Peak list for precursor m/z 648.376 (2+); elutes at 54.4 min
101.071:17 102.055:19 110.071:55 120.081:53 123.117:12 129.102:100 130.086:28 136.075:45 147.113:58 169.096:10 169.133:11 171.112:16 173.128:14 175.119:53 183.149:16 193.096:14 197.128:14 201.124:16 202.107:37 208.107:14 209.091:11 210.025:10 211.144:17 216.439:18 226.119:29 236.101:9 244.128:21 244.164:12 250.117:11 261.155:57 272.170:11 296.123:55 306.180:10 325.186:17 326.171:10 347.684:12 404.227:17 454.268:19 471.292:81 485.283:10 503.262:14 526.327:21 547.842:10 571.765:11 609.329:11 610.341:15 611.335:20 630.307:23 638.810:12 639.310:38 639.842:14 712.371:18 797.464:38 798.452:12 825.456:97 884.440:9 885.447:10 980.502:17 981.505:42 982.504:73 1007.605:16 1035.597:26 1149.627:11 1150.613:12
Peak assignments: 147.11 is y1, 261.16 is y2, 471.29 is y4, 485.28 is y9 2+, 712.37 is b6, 825.46 is b7, 1035.60 is b9, 1149.63 is b10, 129.10 is y1-H2O, 130.09 is y1-NH3, 244.13 is y2-NH3, 454.27 is y4-NH3, 347.68 is b6-H2O 2+, 404.23 is b7-H2O 2+, 797.46 is a7, 325.19 is int(PLN), 101.07 is immonium Q
Interpretation: [+42.0106]-RQGNLTLPLNK
Certainty: 0.60
Also possible: n/a

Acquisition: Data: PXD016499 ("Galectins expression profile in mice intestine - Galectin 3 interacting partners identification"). Origin (species): Mus musculus. Sample details: strain: C57BL/6; material: jejunum enterocytes. Proteolytic enzyme: trypsin. The fragments were produced by HCD.